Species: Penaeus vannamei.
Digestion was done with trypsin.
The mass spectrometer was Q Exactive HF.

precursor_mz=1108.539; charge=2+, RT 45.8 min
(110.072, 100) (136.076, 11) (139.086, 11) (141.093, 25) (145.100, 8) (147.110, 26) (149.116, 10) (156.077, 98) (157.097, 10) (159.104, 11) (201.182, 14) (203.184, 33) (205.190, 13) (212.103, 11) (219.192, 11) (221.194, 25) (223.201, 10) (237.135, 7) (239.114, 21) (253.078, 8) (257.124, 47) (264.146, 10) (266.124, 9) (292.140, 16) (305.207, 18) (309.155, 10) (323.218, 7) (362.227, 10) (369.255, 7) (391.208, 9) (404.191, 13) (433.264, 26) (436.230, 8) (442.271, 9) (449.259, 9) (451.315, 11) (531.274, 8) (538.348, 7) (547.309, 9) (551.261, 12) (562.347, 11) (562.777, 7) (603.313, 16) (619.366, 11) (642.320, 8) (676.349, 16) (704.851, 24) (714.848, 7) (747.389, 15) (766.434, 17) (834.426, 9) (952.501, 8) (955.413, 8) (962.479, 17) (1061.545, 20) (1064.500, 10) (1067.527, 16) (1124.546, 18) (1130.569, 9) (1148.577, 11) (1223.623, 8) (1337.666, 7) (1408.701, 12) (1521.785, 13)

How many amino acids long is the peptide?
17 residues.

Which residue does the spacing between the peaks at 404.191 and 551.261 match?
Subtraction gives 147.070, which matches the residue mass of phenylalanine (F) (147.068).

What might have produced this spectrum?
(itraq8)-QNEASQVSITSTDFFTH
Estimated confidence: very high

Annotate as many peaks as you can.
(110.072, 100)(immonium H) (136.076, 11)(unassigned) (139.086, 11)(unassigned) (141.093, 25)(unassigned) (145.100, 8)(unassigned) (147.110, 26)(unassigned) (149.116, 10)(unassigned) (156.077, 98)(y1) (157.097, 10)(unassigned) (159.104, 11)(unassigned) (201.182, 14)(unassigned) (203.184, 33)(unassigned) (205.190, 13)(unassigned) (212.103, 11)(unassigned) (219.192, 11)(unassigned) (221.194, 25)(unassigned) (223.201, 10)(unassigned) (237.135, 7)(unassigned) (239.114, 21)(y2-H2O) (253.078, 8)(unassigned) (257.124, 47)(y2) (264.146, 10)(unassigned) (266.124, 9)(unassigned) (292.140, 16)(unassigned) (305.207, 18)(unassigned) (309.155, 10)(unassigned) (323.218, 7)(unassigned) (362.227, 10)(unassigned) (369.255, 7)(unassigned) (391.208, 9)(unassigned) (404.191, 13)(y3) (433.264, 26)(b1) (436.230, 8)(unassigned) (442.271, 9)(unassigned) (449.259, 9)(unassigned) (451.315, 11)(unassigned) (531.274, 8)(unassigned) (538.348, 7)(unassigned) (547.309, 9)(b2) (551.261, 12)(y4) (562.347, 11)(unassigned) (562.777, 7)(unassigned) (603.313, 16)(unassigned) (619.366, 11)(unassigned) (642.320, 8)(unassigned) (676.349, 16)(b3) (704.851, 24)(unassigned) (714.848, 7)(unassigned) (747.389, 15)(b4) (766.434, 17)(unassigned) (834.426, 9)(b5) (952.501, 8)(unassigned) (955.413, 8)(y8) (962.479, 17)(b6) (1061.545, 20)(b7) (1064.500, 10)(unassigned) (1067.527, 16)(unassigned) (1124.546, 18)(unassigned) (1130.569, 9)(b8-H2O) (1148.577, 11)(b8) (1223.623, 8)(unassigned) (1337.666, 7)(unassigned) (1408.701, 12)(unassigned) (1521.785, 13)(unassigned)

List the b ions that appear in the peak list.
b1, b2, b3, b4, b5, b6, b7 and b8.

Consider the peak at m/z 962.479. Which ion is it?
The ion at m/z 962.479 is b6, corresponding to the first 6 residues (QNEASQ), charge 1+.

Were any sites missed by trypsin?
None.